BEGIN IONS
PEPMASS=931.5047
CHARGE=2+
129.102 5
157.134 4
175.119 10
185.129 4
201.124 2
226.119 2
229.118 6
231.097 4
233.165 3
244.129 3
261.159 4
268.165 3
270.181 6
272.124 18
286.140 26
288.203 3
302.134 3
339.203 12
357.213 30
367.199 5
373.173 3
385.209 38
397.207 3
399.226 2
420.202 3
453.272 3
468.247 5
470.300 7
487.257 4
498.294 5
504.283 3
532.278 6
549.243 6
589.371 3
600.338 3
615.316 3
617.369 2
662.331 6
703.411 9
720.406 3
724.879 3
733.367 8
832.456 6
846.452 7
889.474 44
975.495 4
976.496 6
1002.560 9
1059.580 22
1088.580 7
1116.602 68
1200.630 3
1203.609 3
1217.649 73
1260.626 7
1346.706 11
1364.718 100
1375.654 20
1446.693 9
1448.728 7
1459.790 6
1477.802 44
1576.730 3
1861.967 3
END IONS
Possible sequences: {"LDGVIFTGGIGENSTLIR": "50%", "LDGVLFTGGIGENSTLIR": "50%"}
Mass alone cannot separate the I and L versions.
Annotated peaks (top candidate):
- 175.119: y1
- 201.124: a2
- 229.118: b2
- 233.165: int. IF-28
- 261.159: int. IF
- 270.181: int. GVI
- 272.124: int. DGV
- 286.140: b3
- 288.203: y2
- 357.213: a4
- 367.199: b4-18
- 385.209: b4
- 470.300: a5
- 498.294: b5
- 589.371: y5
- 703.411: y6
- 832.456: y7
- 889.474: y8
- 1002.560: y9
- 1059.580: y10
- 1116.602: y11
- 1200.630: y12-17
- 1217.649: y12
- 1346.706: y13-18
- 1364.718: y13
- 1459.790: y14-18
- 1477.802: y14

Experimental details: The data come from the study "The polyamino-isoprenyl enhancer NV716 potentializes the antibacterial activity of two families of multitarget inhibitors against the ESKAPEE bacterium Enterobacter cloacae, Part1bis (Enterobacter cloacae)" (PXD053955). Taxonomy: Enterobacter cloacae. Recorded for this sample: strain: ATCC 23355; material: cell lysate; extract: streptavidin enrichment of click-labelled proteins. Cleaved with trypsin. Acquisition was done on Q Exactive Plus. The software merged each recognised isotope cluster into one peak at charge 1.